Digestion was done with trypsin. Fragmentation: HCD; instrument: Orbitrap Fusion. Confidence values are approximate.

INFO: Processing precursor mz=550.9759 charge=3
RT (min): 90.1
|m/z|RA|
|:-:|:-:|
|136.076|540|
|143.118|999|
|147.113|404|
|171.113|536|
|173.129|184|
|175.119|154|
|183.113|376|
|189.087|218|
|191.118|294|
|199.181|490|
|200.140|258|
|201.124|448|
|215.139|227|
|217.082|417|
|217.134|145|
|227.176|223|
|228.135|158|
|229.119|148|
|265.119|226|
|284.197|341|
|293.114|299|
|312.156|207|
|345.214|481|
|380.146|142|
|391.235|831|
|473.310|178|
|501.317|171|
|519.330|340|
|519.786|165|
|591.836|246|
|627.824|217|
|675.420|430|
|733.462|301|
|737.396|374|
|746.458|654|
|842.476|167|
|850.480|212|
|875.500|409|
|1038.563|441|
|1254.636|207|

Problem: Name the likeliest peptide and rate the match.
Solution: GLILSEYEAGVKPFK
Posterior probability: 99%

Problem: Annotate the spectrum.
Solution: 143.118: a2 | 391.235: y3 | 746.458: y7 | 136.076: imm(Y) | 171.113: b2 | 199.181: internal LI-CO | 201.124: internal LS | 1038.563: y9 | 675.420: y6 | 217.082: internal SE | 875.500: y8 | 147.113: y1 | 183.113: internal LS-H2O | 284.197: b3 | 519.330: y4 | 293.114: internal EY | 265.119: internal EY-CO | 227.176: internal LI | 189.087: internal SE-CO | 627.824: y11++ | 1254.636: y11 | 173.129: internal LS-CO | 501.317: y4-H2O | 519.786: y9++ | 228.135: internal AGV | 380.146: internal SEY

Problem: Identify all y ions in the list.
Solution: y1, y3, y4, y6, y7, y8, y9 and y11.

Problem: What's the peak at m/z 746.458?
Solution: The peak at m/z 746.458 belongs to y7, i.e. the last 7 residues (AGVKPFK), charge 1+.

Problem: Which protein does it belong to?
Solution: DNA protecting protein DprA (dprA, D5RCN2), residues 126 to 140.